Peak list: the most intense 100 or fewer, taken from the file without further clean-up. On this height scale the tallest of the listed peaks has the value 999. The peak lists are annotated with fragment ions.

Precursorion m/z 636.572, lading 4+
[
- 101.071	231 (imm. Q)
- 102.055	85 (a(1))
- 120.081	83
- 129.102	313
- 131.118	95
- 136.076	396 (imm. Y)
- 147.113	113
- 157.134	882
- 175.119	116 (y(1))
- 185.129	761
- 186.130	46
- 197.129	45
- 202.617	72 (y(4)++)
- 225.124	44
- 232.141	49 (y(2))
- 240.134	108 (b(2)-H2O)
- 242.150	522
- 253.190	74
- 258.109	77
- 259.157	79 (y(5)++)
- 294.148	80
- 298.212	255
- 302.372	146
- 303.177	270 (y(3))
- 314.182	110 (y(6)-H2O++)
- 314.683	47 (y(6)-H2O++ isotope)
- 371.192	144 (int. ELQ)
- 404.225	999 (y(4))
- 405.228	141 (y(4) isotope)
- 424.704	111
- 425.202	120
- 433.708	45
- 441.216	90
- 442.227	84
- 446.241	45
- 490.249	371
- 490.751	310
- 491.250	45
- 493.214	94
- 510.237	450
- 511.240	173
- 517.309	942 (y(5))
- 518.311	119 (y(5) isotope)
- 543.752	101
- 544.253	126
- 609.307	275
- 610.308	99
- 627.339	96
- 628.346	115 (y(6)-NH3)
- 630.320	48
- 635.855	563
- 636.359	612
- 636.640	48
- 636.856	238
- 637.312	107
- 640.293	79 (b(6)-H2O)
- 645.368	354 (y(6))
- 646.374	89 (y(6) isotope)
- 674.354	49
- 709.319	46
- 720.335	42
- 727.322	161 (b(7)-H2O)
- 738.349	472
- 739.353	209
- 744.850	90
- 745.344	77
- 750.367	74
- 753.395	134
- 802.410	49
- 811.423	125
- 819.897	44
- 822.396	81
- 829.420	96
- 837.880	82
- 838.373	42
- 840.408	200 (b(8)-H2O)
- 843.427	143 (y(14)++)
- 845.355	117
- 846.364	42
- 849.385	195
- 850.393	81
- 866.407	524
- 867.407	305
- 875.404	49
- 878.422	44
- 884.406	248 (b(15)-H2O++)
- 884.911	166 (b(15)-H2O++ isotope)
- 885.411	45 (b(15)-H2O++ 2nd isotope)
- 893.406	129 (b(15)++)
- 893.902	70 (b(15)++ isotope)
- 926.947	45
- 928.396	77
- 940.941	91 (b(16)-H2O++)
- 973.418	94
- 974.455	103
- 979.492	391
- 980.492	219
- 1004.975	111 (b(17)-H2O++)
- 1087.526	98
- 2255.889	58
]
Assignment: (+42.01)-SKAEAESLYQSKYEELQITAGR (prob. 0.98)
Theoretical neutral mass: 2542.2551 Da
Backbone bonds with an ion: 8 of 21
Protein: Keratin, type II cytoskeletal 1 (KRT1, P04264)
Position in protein: 365-386
Taxon: Homo sapiens
Order not shown by the fragments: S1-L8, Y9-E15

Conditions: The analysed material came from Homo sapiens. Sample details: material: cultured breast cancer cells. Proteolytic enzyme: trypsin. The peptide ions were fragmented by HCD.